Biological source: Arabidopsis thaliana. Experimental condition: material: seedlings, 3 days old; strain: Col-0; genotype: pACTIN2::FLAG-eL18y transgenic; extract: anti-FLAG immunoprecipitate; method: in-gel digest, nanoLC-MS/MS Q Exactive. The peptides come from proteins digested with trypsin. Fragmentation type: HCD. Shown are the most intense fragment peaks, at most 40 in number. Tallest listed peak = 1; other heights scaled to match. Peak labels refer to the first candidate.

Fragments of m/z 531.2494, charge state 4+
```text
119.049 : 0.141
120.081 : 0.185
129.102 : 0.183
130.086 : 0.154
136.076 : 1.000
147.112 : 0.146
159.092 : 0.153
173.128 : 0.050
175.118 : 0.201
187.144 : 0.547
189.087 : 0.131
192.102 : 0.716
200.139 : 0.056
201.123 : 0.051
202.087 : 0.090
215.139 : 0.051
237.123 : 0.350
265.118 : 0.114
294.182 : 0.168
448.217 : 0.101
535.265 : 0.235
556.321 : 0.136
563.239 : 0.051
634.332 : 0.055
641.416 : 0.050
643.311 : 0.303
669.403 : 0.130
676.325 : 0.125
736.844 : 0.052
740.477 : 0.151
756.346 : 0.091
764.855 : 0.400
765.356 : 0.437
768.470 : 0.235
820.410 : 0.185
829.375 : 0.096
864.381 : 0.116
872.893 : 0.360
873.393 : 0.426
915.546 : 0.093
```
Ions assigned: y1 +R = 175.118, y4 +SC[+71.0371]V = 535.265, y5 +V = 634.332, y6 +W = 820.410, y10++ = 643.311, y13++ +GGE = 764.855, y14++ +E = 829.375, y15++ +S = 872.893, b2 +YT = 265.118, y13-NH3++ = 756.346, y15-NH3++ = 864.381, a2 = 237.123, internal-IS-CO = 173.128, internal-TI-CO = 187.144, internal-IS = 201.123, internal-TI = 215.139, immonium Y = 136.076, immonium W = 159.092, y13++ iso1 = 765.356, y15++ iso1 = 873.393
Putative peptide: YTISEGGEGHRDWVSC[+71.0371]VR
Confidence in the match: more likely than not
Precursor neutral mass: 2120.968 Da